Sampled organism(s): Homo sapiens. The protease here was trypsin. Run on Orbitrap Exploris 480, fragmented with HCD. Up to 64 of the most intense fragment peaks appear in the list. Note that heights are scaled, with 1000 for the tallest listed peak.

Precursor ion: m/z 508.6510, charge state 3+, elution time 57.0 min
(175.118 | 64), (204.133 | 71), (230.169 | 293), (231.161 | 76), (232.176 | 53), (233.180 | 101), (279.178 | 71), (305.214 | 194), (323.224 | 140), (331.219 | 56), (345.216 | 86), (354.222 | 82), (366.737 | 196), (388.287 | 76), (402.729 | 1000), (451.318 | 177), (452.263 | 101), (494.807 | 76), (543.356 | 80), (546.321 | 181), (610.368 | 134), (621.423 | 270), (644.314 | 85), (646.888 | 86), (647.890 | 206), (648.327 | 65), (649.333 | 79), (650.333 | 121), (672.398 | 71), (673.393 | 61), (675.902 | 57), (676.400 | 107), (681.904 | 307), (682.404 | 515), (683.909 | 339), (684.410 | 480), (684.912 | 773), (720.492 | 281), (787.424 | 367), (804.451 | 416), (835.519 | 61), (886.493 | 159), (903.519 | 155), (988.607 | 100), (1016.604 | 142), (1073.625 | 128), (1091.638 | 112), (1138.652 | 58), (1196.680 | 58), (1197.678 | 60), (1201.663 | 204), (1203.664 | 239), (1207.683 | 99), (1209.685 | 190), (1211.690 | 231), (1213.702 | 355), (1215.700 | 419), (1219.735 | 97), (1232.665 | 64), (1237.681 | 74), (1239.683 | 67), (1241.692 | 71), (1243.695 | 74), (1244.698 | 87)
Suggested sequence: [+304.2071]-RVEDVLGK[+304.2071] - 0.99
Modifications: a TMTpro tag on the N-terminus and a TMTpro tag on K8 | Calculated monoisotopic mass: 1522.9328 Da | Error: -1.1 ppm | Bonds covered: 6 of 7 | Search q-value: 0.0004 | Protein's organism: Homo sapiens | Observed mass: 1522.931 Da
Labelled peaks: 231.161 b1²⁺ | 279.178 y5³⁺ | 305.214 tag ion | 345.216 b3²⁺ | 402.729 b4²⁺ | 451.318 y1 | 452.263 b5²⁺ | 543.356 b2-NH3 | 621.423 y3 | 672.398 b3-NH3 | 720.492 y4 | 787.424 b4-NH3 | 804.451 b4 | 835.519 y5 | 886.493 b5-NH3 | 903.519 b5 | 988.607 a6 | 1016.604 b6 | 1073.625 b7